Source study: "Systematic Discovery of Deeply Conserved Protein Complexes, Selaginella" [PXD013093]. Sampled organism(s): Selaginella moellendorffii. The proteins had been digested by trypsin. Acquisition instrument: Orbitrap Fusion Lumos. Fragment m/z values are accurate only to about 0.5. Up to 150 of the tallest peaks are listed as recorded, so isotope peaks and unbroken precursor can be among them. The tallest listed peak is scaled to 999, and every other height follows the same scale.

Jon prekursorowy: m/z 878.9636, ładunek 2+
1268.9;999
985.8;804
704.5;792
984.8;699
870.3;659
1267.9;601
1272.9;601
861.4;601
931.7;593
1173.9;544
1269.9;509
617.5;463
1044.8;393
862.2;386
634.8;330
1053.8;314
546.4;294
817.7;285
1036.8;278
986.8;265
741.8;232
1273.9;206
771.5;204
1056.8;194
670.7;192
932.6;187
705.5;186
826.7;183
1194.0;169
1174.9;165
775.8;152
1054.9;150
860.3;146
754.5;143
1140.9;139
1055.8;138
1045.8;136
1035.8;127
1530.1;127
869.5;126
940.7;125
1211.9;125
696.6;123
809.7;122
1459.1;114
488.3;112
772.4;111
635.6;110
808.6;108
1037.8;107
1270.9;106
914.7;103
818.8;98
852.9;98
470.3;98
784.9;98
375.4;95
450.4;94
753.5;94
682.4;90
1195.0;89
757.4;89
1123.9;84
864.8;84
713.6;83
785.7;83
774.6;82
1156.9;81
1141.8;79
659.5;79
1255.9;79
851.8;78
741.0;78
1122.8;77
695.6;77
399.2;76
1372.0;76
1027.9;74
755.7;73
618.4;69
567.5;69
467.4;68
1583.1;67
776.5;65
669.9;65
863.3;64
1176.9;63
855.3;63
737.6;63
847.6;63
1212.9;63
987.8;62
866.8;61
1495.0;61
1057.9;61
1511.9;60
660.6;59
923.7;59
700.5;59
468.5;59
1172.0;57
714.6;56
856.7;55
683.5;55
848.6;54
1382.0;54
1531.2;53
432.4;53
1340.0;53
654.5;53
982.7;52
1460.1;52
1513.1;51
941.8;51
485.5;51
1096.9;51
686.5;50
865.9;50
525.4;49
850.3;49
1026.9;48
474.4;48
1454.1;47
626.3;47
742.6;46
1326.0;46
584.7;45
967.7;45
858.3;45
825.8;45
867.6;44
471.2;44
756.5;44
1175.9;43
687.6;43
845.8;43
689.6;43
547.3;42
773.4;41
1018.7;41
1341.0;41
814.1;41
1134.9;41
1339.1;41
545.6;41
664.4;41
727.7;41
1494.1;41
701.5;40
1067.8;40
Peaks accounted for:
- 432.4: y3
- 546.4: y4
- 617.5: y5
- 704.5: y6
- 817.7: y7
- 931.7: y8
- 1044.8: y9
- 1173.9: y10
- 1272.9: y11
- 1372.0: y12
- 1459.1: y13
- 1530.1: y14
- 485.5: b5
- 584.7: b6
- 713.6: b7
- 826.7: b8
- 940.7: b9
- 1053.8: b10
- 1140.9: b11
- 1211.9: b12
- 1326.0: b13
- 1454.1: b14
- 1583.1: b15
- 914.7: y8-NH3
- 1255.9: y11-NH3
- 1511.9: y14-H2O
- 467.4: b5-H2O
- 567.5: b6-NH3
- 695.6: b7-H2O
- 696.6: b7-NH3
- 808.6: b8-H2O
- 809.7: b8-NH3
- 923.7: b9-NH3
- 1035.8: b10-H2O
- 1036.8: b10-NH3
- 1122.8: b11-H2O
- 1123.9: b11-NH3
- 1194.0: b12-H2O
- 870.3: precursor-H2O²⁺
- 547.3: y4 iso1
- 618.4: y5 iso1
- 705.5: y6 iso1
- 818.8: y7 iso1
- 932.6: y8 iso1
- 941.8: b9 iso1
- 1037.8: b10-NH3 iso1
- 1045.8: y9 iso1
- 1054.9: b10 iso1
- 1141.8: b11 iso1
- 1174.9: y10 iso1
- 1195.0: b12-H2O iso1
- 1212.9: b12 iso1
- 1273.9: y11 iso1
- 1460.1: y13 iso1
- 1531.2: y14 iso1
Top candidate: QVASVVELNLSANQER
Estimated confidence: 0.99
Other candidates: none close
Modifications: none
Calculated mass: 1755.9115 Da
Precursor error: +0.6 ppm